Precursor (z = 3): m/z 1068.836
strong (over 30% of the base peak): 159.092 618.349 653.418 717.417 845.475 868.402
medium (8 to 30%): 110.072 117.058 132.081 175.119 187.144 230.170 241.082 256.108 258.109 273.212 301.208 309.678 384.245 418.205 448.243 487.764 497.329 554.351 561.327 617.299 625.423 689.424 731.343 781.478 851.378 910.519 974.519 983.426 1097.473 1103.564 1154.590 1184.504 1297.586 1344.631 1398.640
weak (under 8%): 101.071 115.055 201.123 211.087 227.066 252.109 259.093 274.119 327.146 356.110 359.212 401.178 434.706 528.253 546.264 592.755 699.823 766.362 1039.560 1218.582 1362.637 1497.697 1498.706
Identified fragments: y1 = 175.119, y3 = 418.205, y4 = 546.264, y5 = 617.299, y6 = 731.343, y7 = 868.402, y7²⁺ = 434.706, y8 = 983.426, y9 = 1097.473, y10 = 1184.504, y10²⁺ = 592.755, y11 = 1297.586, y12 = 1398.640, y12²⁺ = 699.823, y13 = 1497.697, b1 = 301.208, b2 = 448.243, b3 = 561.327, b4 = 618.349, b5 = 717.417, b6 = 845.475, b7 = 974.519, b8 = 1103.564, b9 = 1218.582, b11 = 1362.637, y3-NH3 = 401.178, y4-H2O = 528.253, y7-NH3 = 851.378, b2-CH4SO = 384.245, b3-CH4SO = 497.329, b4-CH4SO = 554.351, b5-CH4SO = 653.418, b6-CH4SO = 781.478, b7-CH4SO = 910.519, b8-CH4SO = 1039.560, b9-CH4SO = 1154.590, b11-H2O = 1344.631, a1 = 273.212, a5 = 689.424, int. VT = 201.123, int. EE-H2O = 241.082, int. HN = 252.109, int. SW-H2O = 256.108, int. QE = 258.109, int. EE = 259.093, int. SW = 274.119, immonium Q = 101.071, immonium H = 110.072, immonium W = 159.092, tag ion = 230.170, y13 iso1 = 1498.706
Candidates:
1. (+229.16)-AM(+15.99)LGVQEEDGSWSAVTLSNDHNAQNER via the M+1 peak (strong)
Chemical formula: C129[13C]4H208N39[15N]O50S
Calculated mass: 3202.4788 Da
Neutral mass: 3203.486 Da (M+1 peak)

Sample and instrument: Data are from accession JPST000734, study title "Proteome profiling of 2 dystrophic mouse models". The sample derives from Mus musculus. The sample: strain: C57BL/6 background; material: tibialis anterior muscle; health: mixed: healthy and Duchenne muscular dystrophy models; time: 16 weeks of age; multiplexed genotypes: wild type, mdx, mdx52 (3 mice each); fraction: IEF fraction 26. Proteins were proteolysed with trypsin. Data were collected with HCD fragmentation on Q Exactive.